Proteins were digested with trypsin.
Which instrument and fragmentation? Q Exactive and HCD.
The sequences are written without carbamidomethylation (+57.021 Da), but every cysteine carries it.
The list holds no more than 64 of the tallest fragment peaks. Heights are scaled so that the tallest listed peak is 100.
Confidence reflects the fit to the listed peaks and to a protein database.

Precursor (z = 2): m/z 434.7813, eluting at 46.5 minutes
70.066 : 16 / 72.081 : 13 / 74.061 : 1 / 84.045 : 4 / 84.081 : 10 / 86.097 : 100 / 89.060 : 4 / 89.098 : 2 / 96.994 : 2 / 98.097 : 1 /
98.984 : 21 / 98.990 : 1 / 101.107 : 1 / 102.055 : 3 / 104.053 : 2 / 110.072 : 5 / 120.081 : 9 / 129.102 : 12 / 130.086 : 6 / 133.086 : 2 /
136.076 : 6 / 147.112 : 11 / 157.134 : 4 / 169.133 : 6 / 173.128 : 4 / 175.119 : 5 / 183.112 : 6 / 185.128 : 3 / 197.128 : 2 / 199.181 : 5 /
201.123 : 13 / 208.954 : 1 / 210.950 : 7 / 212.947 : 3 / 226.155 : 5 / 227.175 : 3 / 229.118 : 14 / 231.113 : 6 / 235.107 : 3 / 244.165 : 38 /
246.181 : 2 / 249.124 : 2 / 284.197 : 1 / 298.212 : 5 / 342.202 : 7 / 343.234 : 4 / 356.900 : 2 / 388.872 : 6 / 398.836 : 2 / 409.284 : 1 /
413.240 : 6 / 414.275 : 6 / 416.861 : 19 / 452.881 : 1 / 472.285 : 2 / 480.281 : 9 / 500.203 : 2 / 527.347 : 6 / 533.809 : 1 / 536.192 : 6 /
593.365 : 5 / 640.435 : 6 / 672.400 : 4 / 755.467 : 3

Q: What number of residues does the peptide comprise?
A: 8 amino acid residues.

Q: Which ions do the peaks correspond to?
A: 147.112 y1 +K, 244.165 y2 +P, 343.234 y3 +V, 414.275 y4 +A, 527.347 y5 +L, 640.435 y6 +L, 755.467 y7 +D, 229.118 b2 +LD, 342.202 b3 +L, 129.102 y1-H2O, 130.086 y1-NH3, 226.155 y2-H2O, 201.123 a2, 157.134 int. LA-CO, 169.133 int. VP-CO, 185.128 int. LA, 197.128 int. VP, 199.181 int. LL-CO, 227.175 int. LL, 284.197 int. LAV, 298.212 int. LLA, 413.240 int. DLLA, 70.066 P immonium, 72.081 V immonium, 84.081 K-NH3 immonium, 86.097 L/I immonium, 101.107 K immonium

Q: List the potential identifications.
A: LDLLAVPK, 99%

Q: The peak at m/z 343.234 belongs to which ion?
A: At m/z 343.234: y3, corresponding to the last 3 residues (VPK), charge 1+.

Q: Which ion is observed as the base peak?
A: The identity of the m/z 86.097 peak is L/I immonium: the immonium ion of leucine or isoleucine.